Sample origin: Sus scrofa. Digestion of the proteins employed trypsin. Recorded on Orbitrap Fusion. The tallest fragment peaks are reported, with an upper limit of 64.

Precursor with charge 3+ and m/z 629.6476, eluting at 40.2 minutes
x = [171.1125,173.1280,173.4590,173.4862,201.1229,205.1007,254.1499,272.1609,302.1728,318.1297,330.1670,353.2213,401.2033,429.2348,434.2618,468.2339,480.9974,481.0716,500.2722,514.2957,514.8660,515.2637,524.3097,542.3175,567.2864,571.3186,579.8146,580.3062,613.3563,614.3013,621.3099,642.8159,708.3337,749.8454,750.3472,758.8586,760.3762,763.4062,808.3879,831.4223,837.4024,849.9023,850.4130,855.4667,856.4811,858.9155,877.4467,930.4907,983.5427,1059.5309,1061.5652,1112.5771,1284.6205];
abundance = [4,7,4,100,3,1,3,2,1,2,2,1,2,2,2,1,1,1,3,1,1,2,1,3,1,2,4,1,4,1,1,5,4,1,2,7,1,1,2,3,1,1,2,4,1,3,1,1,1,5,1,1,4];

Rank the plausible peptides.
AVTVTMGDEQGNIHSSLK [99%]

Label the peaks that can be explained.
ion	m/z
b(2)+	171.1125
b(3)-H2O+	254.1499
b(3)+	272.1609
internal TVT	302.1728
b(4)-H2O+	353.2213
y(4)+	434.2618
y(5)+	571.3186
y(11)++	614.3013
y(12)++	642.8159
y(13)++	708.3337
y(14)-H2O++	749.8454
y(14)-NH3++	750.3472
y(14)++	758.8586
y(15)++	808.3879
y(16)-H2O++	849.9023
y(16)-NH3++	850.4130
y(8)+	855.4667
y(16)++	858.9155
y(9)+	983.5427
y(10)+	1112.5771
y(12)+	1284.6205

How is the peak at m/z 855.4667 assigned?
mz=855.4667; ion=y(8)+; description=the last 8 residues (GNIHSSLK), charge 1+

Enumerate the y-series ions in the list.
y4, y5, y8, y9, y10, y11, y12, y13, y14, y15 and y16.